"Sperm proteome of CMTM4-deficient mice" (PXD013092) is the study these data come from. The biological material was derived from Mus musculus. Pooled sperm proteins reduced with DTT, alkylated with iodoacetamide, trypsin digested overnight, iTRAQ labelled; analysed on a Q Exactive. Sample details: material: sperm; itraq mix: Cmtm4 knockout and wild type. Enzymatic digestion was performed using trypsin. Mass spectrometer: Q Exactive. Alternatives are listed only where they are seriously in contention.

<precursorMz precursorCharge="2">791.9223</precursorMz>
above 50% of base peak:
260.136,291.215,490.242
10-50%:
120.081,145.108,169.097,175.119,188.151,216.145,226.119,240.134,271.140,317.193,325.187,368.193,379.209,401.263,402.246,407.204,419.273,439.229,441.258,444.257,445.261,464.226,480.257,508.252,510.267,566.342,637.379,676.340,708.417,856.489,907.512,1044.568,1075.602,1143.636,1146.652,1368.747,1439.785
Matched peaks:
y1 +K[+144.1021]	291.215
y2 +Q	419.273
y3 +F	566.342
y4 +A	637.379
y5 +A	708.417
y7 +AQ	907.512
y9 +PA	1075.602
b1 +[+144.1021]-D	260.136
b2 +F	407.204
b3 +T	508.252
b5 +PA	676.340
y2-H2O	401.263
y2-NH3	402.246
b3-H2O	490.242
a2	379.209
a3	480.257
PA internal	169.097
PAA internal	240.134
AAQ internal	271.140
PAAQ internal	368.193
PAAQA internal	439.229
PAAQAA internal	510.267
immonium F	120.081
tag ion	145.108
Candidate: [+144.1021]-DFTPAAQAAFQK[+144.1021]
Confidence: 0.99
Modifications: an iTRAQ 4-plex tag on the N-terminus and an iTRAQ 4-plex tag on K12; Elemental formula: C67[13C]6H111N17[15N]2O20; Calculated mass: 1581.8395 Da; Precursor error: -6.0 ppm; Backbone bonds with an ion: 9 of 11; Residues whose order the peaks leave open: P4-A5, A6-Q7